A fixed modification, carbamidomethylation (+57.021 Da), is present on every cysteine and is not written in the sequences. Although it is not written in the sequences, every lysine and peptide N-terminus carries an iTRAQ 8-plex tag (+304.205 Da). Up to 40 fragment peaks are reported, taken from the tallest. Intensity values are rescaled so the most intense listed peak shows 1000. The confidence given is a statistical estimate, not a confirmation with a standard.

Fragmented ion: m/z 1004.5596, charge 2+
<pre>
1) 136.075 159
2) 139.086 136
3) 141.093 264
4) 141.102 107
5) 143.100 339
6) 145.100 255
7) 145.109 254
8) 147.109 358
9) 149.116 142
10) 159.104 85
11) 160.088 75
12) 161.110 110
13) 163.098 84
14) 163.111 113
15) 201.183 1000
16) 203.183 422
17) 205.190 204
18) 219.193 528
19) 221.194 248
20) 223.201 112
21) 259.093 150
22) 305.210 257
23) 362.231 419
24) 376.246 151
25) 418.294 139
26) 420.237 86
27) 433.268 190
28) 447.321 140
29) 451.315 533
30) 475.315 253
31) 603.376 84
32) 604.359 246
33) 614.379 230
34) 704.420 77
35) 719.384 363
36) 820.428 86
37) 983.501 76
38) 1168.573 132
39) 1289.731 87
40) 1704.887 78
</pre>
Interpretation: GIEDTYGQLIYK (almost certain, 99%)
Modifications: only the fixed ones; Molecular formula: C78[13C]14H146N20[15N]2O27; Calculated mass: 2007.1138 Da; Error: -4.6 ppm; Share of listed intensity explained: 34%; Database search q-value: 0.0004; From protein: Argininosuccinate synthase (argG, B0JM14); Species: Microcystis aeruginosa; Neutral mass: 2007.105 Da; Order not fixed by the main ion series: G7-Q8
Annotated peaks: Y immonium = 136.075; intact tag = 305.210; b1 = 362.231; a2 = 447.321; y1 = 451.315; b2 = 475.315; b3 = 604.359; y2 = 614.379; b4 = 719.384; b5 = 820.428; b6 = 983.501; b8 = 1168.573; y8 = 1289.731

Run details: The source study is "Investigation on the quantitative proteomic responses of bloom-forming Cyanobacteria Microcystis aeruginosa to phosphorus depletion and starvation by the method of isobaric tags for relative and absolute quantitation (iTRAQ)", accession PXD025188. Source species: Microcystis aeruginosa. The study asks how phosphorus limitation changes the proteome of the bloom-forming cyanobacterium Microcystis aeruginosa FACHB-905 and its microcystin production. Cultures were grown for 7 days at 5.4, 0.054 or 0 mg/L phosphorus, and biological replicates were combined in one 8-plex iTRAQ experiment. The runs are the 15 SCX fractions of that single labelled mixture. Sample conditions: strain: FACHB-905; material: cells; medium: BG-11 with varied phosphorus; time: 7 days; mixed conditions: phosphorus 5.4 mg/L (2 replicates), 0.054 mg/L (3 replicates), 0 mg/L (3 replicates); fraction: SCX fraction 5. Peptides were generated by digestion with trypsin. The spectra come from Q Exactive HF, and fragmentation was by HCD.